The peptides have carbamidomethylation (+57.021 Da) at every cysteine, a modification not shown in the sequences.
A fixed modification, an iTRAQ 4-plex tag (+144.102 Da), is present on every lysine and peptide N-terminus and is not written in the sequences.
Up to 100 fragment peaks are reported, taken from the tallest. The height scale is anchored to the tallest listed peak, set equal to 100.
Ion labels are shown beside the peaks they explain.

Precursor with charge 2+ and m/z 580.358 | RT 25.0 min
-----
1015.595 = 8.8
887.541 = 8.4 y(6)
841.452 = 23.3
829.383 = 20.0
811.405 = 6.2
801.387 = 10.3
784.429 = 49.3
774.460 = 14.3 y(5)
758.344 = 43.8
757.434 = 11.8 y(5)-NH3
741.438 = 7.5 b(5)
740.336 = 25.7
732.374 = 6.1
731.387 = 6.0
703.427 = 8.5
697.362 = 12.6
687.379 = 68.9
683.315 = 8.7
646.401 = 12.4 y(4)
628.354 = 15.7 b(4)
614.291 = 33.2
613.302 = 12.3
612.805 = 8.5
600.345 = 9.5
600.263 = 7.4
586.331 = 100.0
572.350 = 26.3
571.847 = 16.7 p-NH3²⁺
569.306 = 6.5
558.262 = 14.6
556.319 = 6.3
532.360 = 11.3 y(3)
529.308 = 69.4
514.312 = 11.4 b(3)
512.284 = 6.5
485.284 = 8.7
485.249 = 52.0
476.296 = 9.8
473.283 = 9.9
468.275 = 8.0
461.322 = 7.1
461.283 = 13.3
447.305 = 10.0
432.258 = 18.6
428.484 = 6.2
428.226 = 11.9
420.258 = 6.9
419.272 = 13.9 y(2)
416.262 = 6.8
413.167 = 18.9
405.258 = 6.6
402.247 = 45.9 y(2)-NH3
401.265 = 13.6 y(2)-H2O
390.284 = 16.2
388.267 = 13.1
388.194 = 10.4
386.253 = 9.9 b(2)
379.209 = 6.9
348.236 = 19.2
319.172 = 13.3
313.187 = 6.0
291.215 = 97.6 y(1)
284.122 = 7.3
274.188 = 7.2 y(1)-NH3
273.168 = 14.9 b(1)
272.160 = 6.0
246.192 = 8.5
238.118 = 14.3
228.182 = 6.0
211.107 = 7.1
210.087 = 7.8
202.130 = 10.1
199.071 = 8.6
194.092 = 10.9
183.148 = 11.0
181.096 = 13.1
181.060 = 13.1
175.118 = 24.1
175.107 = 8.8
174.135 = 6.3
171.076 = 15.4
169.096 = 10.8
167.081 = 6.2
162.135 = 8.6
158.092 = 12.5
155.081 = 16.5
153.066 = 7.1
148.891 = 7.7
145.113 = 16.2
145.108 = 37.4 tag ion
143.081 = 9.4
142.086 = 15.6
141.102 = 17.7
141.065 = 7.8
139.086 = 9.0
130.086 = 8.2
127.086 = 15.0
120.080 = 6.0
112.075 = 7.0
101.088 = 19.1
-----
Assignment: QIQNLQK (confident)
Calculated mass: 1158.6964 Da
Explained intensity: 22%
Protein match: cAMP-dependent protein kinase type I-alpha regulatory subunit (PRKAR1A, P10644)
Residues: 64-70
Species: Homo sapiens

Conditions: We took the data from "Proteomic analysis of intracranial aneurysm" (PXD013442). The sample material stems from Homo sapiens. Sample conditions: material: brain vessel tissue; groups in itraq mix: control and three intracranial aneurysm subgroups (pooled). The protease here was trypsin. Mass spectrometer LTQ Orbitrap, fragmentation HCD.